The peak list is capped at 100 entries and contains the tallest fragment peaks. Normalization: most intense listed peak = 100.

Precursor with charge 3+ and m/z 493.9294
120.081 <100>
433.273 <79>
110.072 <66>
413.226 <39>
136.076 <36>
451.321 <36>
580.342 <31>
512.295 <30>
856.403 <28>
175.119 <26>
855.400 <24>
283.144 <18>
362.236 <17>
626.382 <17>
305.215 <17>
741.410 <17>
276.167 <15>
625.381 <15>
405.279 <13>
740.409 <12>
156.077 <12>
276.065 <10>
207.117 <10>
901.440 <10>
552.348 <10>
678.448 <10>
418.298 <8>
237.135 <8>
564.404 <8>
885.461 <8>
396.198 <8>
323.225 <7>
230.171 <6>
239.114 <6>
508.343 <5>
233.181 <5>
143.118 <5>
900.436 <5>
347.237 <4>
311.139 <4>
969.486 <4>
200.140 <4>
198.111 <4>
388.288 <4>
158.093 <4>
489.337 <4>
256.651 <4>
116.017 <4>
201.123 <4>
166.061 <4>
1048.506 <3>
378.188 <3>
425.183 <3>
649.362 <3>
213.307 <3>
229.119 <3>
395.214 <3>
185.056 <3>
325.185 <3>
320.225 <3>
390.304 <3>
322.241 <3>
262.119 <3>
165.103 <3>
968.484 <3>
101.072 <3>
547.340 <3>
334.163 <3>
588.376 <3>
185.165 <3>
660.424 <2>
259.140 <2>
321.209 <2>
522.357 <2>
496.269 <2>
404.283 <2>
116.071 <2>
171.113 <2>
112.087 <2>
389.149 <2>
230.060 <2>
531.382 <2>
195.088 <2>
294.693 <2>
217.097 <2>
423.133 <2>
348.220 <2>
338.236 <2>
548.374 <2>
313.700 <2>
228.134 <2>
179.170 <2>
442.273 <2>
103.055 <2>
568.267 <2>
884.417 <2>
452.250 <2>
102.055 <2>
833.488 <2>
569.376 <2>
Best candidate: [TMTpro]-GAFC[Carbamidomethyl]DLVHTR, probability 0.99
Formula: C58[13C]7H103N17[15N]2O18S
Calculated mass: 1478.7625 Da
Precursor mass error: +2.6 ppm
Intensity explained: 61%
Protein: Progranulin (GRN, P28799)
Residues: 168-177
Organism: Homo sapiens
Stretches of unproven order: none
Identified fragments: {"y1": 175.119, "y2": 276.167, "y3": 413.226, "y3++": 207.117, "y4": 512.295, "y4++": 256.651, "y5": 625.381, "y6": 740.409, "y7": 900.436, "b1": 362.236, "b2": 433.273, "b3": 580.342, "b5": 855.400, "b6": 968.484, "y1-NH3": 158.093, "y2-NH3": 259.140, "y3-H2O": 395.214, "y3-NH3": 396.198, "y3-H2O++": 198.111, "a2": 405.279, "a3": 552.348, "internal DL-CO": 201.123, "internal DL": 229.119, "internal VH": 237.135, "internal HT": 239.114, "internal C[Carbamidomethyl]D": 276.065, "internal C[Carbamidomethyl]DL": 389.149, "internal FC[Carbamidomethyl]D": 423.133, "imm H": 110.072, "imm R-NH3": 112.087, "imm F": 120.081, "cleaved tag": 305.215}

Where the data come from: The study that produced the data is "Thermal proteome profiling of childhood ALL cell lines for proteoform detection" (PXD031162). organism=Homo sapiens. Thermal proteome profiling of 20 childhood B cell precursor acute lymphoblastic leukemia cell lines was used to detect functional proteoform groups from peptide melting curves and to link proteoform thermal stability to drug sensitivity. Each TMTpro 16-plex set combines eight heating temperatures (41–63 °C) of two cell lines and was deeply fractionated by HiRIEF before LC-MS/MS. Conditions of this sample: material: cells; health: childhood B cell precursor acute lymphoblastic leukemia; extract: soluble protein after heat treatment; fraction: 55. Digest: trypsin. The peptide ions were fragmented by HCD; the mass spectrometer was Q Exactive HF.